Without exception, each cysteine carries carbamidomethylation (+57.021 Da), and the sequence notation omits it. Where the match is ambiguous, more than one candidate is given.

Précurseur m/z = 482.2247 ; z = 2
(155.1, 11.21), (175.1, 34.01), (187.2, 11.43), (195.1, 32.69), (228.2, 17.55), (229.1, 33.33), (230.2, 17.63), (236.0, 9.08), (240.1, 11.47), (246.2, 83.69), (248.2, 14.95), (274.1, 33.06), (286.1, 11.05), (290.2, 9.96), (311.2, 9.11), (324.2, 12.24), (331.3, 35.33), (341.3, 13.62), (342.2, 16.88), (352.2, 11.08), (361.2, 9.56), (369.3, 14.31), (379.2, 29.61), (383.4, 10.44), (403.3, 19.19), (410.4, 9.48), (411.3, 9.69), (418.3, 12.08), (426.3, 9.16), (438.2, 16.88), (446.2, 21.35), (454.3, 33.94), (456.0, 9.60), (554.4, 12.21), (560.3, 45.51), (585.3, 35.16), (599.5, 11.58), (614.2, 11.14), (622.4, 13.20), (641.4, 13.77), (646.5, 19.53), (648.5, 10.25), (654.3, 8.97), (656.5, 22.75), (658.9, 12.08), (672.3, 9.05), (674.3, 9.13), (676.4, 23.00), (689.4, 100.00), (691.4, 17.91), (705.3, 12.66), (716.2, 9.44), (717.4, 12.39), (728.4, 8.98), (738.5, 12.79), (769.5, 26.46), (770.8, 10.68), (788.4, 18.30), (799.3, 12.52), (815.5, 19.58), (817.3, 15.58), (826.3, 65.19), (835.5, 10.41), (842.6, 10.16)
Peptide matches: {"HGFNEMTK": "99%"}
Error: +7.1 ppm
Backbone bonds with an ion: 6 of 7
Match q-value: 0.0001
Measured neutral mass: 962.435 Da
Fragment annotation:
| m/z | ion |
|---|---|
| 248.2 | y2+ |
| 379.2 | y3+ |
| 622.4 | y5+ |
| 769.5 | y6+ |
| 826.3 | y7+ |
| 195.1 | b2+ |
| 342.2 | b3+ |
| 585.3 | b5+ |
| 716.2 | b6+ |
| 817.3 | b7+ |
| 361.2 | y3-H2O+ |
| 324.2 | b3-H2O+ |
| 438.2 | b4-H2O+ |
| 799.3 | b7-H2O+ |

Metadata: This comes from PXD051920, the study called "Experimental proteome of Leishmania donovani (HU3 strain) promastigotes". Biological source: Leishmania donovani. The sample: strain: HU3; material: promastigote cells; time: mid-logarithmic growth phase; medium: RPMI with 10% fetal bovine serum and hemin. The protease here was trypsin. The data come from LTQ Orbitrap Velos. Expect fragment mass errors of up to 0.5 m/z.